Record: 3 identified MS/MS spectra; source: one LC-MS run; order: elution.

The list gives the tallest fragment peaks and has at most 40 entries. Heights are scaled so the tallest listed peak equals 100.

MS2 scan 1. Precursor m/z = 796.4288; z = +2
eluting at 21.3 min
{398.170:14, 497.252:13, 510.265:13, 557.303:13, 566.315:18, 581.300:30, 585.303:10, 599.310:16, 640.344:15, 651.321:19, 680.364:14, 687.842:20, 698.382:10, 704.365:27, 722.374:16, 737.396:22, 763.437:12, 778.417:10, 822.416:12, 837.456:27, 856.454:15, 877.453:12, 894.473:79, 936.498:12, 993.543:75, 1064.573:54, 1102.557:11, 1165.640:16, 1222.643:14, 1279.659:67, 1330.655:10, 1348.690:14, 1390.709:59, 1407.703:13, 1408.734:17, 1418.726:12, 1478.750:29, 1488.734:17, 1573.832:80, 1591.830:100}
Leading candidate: LAQGGTAVGTGINAHPK
Certainty: 0.99
Lower-ranked matches: none in contention
Modifications: none; Bond coverage: 12 of 16; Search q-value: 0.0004; Residues whose order the peaks leave open: G11-I12, N13-H15, P16-K17
Peak labels: [(510.265, "b6-H2O+"), (566.315, "y5+"), (581.300, "b7-H2O+"), (599.310, "b7+"), (640.344, "y14++"), (680.364, "b8-H2O+"), (698.382, "b8+"), (704.365, "y15++"), (737.396, "b9-H2O+"), (837.456, "y8+"), (856.454, "b10+"), (877.453, "y9-NH3+"), (894.473, "y9+"), (993.543, "y10+"), (1064.573, "y11+"), (1165.640, "y12+"), (1222.643, "y13+"), (1279.659, "y14+"), (1330.655, "b15-H2O+"), (1348.690, "b15+"), (1390.709, "y15-NH3+"), (1407.703, "y15+"), (1478.750, "y16+")]

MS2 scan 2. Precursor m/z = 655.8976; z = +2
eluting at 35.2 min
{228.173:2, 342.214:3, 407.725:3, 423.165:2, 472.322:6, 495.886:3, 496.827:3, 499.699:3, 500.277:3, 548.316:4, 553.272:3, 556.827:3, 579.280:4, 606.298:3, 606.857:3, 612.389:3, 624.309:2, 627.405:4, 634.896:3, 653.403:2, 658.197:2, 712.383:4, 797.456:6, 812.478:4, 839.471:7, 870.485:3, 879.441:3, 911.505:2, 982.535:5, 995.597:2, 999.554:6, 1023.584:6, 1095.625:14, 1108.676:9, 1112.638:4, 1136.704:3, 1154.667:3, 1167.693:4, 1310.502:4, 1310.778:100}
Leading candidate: VVIANRGEIALR
Certainty: 0.90
Lower-ranked matches: none in contention
Modifications: none; Bond coverage: 5 of 11; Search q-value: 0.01; Residues whose order the peaks leave open: A4-R6, G7-E8, I9-A10, L11-R12
Peak labels: [(342.214, "y3-NH3+"), (472.322, "y4+"), (500.277, "y9++"), (548.316, "y10-NH3++"), (556.827, "y10++"), (653.403, "b6+"), (797.456, "y7-NH3+"), (839.471, "b8+"), (911.505, "y8-NH3+"), (982.535, "y9-NH3+"), (995.597, "a10+"), (999.554, "y9+"), (1023.584, "b10+"), (1095.625, "y10-NH3+"), (1112.638, "y10+"), (1310.778, "precursor+")]

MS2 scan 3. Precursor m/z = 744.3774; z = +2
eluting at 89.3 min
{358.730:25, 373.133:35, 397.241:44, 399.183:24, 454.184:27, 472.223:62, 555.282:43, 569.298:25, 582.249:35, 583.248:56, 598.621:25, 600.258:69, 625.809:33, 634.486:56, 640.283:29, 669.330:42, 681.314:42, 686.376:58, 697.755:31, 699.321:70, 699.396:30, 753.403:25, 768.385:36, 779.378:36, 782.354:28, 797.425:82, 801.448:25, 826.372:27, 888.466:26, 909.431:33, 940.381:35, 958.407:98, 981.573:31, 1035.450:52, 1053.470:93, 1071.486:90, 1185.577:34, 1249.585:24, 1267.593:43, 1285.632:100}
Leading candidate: EGDAVQVGDSLLTLA
Certainty: 0.90
Lower-ranked matches: none in contention
Modifications: none; Bond coverage: 6 of 14; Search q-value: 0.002; Residues whose order the peaks leave open: E1-A4, V5-Q6, G8-S10, L12-T13, L14-A15
Peak labels: [(373.133, "b4+"), (454.184, "b5-H2O+"), (582.249, "b6-H2O+"), (600.258, "b6+"), (681.314, "b7-H2O+"), (699.321, "b7+"), (940.381, "b10-H2O+"), (958.407, "b10+"), (1053.470, "b11-H2O+"), (1071.486, "b11+"), (1267.593, "b13-H2O+"), (1285.632, "b13+")]

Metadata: Cleavage enzyme: trypsin. Acquired on timsTOF Pro.